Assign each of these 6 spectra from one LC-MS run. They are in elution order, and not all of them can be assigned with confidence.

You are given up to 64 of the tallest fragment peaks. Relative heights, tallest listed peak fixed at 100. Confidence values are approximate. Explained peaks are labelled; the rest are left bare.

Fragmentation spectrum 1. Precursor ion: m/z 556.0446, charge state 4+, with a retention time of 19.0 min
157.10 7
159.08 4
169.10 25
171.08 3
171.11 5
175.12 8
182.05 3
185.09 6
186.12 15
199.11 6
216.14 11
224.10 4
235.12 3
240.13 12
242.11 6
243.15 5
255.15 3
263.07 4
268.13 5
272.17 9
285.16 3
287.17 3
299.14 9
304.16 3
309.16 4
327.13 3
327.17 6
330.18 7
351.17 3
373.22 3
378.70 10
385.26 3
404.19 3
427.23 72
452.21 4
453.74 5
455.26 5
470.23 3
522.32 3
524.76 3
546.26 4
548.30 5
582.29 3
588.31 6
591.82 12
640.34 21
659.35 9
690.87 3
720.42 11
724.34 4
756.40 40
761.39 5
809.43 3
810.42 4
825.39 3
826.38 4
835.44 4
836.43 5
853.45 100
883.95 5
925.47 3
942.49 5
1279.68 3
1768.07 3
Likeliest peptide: not identified

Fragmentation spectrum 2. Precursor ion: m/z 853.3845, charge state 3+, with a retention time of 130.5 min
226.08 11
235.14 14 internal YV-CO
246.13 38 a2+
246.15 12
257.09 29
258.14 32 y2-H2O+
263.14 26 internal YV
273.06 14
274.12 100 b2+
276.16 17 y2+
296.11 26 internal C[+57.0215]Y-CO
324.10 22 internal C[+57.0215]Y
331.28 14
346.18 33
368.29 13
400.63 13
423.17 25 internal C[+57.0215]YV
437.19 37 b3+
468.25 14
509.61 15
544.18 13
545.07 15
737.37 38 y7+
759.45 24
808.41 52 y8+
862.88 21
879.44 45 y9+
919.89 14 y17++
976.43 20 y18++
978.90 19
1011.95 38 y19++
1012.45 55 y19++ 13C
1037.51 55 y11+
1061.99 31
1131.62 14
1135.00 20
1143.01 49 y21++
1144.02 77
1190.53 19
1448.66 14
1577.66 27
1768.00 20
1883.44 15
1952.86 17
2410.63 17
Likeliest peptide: LC[+57.0215]YVALDFEQEMGTAASSSSLEK, carrying a sodium ion in place of a proton (+21.982 Da) at an undetermined site, probability 40%

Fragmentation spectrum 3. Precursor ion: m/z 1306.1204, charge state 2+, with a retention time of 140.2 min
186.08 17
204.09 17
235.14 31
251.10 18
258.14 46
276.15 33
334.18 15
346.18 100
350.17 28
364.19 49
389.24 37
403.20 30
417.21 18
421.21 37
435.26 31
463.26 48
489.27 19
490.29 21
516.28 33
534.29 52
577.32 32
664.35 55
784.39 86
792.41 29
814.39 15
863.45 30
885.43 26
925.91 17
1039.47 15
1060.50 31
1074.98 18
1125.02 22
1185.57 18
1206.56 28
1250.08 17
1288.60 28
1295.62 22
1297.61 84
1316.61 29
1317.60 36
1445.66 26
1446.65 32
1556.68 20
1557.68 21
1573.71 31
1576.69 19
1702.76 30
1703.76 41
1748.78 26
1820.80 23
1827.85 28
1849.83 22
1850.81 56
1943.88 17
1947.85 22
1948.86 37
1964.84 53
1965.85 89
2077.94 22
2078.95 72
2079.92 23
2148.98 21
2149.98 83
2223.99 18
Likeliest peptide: unidentified

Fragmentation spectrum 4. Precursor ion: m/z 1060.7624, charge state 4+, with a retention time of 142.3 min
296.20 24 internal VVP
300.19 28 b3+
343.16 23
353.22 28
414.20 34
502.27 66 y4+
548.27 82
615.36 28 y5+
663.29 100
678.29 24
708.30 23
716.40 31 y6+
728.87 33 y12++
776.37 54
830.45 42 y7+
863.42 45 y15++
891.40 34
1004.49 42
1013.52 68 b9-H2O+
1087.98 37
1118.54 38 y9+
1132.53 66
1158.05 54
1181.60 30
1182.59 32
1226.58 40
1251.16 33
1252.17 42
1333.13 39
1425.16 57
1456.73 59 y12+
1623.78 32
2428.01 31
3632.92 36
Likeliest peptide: VTVVPWDHPLDSTDFDGLFISNGPGDPQLC[+57.0215]QNTINNVR with an M+2 precursor, probability 45%; alternatively VTVVPWDHPLDSTDFDGLFISN[+0.9840]GPGDPQLC[+57.0215]QNTINNVR with an M+1 precursor, probability 15%

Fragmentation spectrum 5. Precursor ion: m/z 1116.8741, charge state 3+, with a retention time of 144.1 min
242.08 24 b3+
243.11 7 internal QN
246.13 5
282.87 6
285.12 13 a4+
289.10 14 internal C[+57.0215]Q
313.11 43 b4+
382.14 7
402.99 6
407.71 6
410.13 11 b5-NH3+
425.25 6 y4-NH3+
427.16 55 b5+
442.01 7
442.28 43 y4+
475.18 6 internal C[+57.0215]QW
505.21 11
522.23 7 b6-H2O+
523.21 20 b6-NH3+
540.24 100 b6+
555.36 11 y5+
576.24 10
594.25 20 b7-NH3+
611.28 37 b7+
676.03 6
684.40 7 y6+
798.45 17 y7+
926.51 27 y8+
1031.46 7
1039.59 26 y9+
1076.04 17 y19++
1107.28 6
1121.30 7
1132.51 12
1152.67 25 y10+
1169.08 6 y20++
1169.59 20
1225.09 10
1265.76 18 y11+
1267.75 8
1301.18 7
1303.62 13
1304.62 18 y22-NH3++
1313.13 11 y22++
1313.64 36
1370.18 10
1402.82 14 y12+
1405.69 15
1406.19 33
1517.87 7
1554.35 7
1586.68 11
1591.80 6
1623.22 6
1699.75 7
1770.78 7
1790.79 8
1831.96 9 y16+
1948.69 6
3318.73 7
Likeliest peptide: SN[-17.0265]GANLAIC[+57.0215]QWGFDDEANHLLLQNELPAVR, probability 70%

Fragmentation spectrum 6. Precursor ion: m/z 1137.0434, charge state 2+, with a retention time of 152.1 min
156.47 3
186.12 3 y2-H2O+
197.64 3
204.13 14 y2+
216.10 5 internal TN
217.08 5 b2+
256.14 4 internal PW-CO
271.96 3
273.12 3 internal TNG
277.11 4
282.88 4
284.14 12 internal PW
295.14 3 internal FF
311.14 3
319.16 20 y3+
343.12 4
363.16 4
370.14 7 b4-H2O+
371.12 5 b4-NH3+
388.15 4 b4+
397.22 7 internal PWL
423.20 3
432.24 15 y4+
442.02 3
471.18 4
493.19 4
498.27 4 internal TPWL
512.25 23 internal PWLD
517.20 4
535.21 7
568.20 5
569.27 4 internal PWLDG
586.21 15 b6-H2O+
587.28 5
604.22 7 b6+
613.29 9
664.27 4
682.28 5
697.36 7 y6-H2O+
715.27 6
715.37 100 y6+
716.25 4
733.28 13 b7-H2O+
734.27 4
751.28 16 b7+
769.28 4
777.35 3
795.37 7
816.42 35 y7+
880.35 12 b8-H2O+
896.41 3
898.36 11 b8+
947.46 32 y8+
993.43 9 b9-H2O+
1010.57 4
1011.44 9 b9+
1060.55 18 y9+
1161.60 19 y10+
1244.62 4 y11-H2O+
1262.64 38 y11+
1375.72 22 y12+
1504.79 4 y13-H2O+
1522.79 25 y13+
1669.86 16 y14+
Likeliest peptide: DTNGSQ[+0.9840]FFITTIMTPWLDGK, probability 60%; alternatively DTN[+0.9840]GSQFFITTIMTPWLDGK, probability 35%

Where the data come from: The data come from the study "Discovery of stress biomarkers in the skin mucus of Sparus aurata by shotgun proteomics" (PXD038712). Species sampled: Sparus aurata. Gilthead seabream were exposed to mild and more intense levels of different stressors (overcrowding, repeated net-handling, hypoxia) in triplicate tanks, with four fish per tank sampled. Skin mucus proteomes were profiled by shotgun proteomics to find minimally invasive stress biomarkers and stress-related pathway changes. Recorded for this sample: material: skin mucus; treatment: hypoxia. Enzymatic digestion was performed using trypsin. The mass spectrometer was Q Exactive.